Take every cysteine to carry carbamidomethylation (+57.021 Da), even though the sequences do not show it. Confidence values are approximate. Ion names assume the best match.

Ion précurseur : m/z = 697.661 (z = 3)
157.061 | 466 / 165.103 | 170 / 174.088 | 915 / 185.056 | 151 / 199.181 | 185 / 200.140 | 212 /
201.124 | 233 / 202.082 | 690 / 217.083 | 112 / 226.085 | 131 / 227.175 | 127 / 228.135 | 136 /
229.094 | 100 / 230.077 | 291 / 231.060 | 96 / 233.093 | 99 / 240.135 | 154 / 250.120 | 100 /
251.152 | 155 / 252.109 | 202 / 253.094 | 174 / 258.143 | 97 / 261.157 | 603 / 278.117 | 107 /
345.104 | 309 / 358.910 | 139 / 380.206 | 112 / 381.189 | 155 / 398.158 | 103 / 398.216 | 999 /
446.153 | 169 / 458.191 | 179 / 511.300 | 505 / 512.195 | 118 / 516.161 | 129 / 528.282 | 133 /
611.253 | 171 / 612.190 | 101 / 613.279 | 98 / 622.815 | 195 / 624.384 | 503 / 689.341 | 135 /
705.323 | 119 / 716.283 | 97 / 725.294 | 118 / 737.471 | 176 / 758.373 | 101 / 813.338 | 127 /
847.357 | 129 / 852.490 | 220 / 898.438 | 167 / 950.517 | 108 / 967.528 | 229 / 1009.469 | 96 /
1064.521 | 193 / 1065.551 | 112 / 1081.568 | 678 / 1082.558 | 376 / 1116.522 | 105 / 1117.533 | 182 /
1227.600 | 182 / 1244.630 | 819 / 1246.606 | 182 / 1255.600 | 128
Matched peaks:
261.157: y2 +NK
398.216: y3 +H
511.300: y4 +I
624.384: y5 +L
737.471: y6 +I
852.490: y7 +D
967.528: y8 +D
1081.568: y9 +N
1244.630: y10 +Y
622.815: y10 2+
202.082: b2 +NS
847.357: b8
380.206: y3-H2O
381.189: y3-NH3
1227.600: y10-NH3
185.056: b2-NH3
174.088: a2
199.181: internal IL-CO
200.140: internal NI-CO
217.083: internal TD
227.175: internal IL
228.135: internal NI
230.077: internal DN
231.060: internal DD
250.120: internal YN-CO
251.152: internal IH
252.109: internal HN
278.117: internal YN
345.104: internal DDN
446.153: internal TDDN
458.191: internal DDNI
Top hit: NSSTDDNIYNDDILIHNK (confidence 99%)
Modifications: none; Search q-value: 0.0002; Neutral mass: 2089.961 Da; Stretches of unproven order: N1-S2, S3-I8, N17-K18

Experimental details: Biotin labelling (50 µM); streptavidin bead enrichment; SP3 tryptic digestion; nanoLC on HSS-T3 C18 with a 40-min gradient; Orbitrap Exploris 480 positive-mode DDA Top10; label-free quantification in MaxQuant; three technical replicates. Recorded for this sample: organism: Plasmodium falciparum; strain: NF54; extract: streptavidin pull-down of biotinylated proteins; method: nanoLC-MS/MS Orbitrap Exploris 480 DDA positive mode. Digested with trypsin. Frag. method: HCD.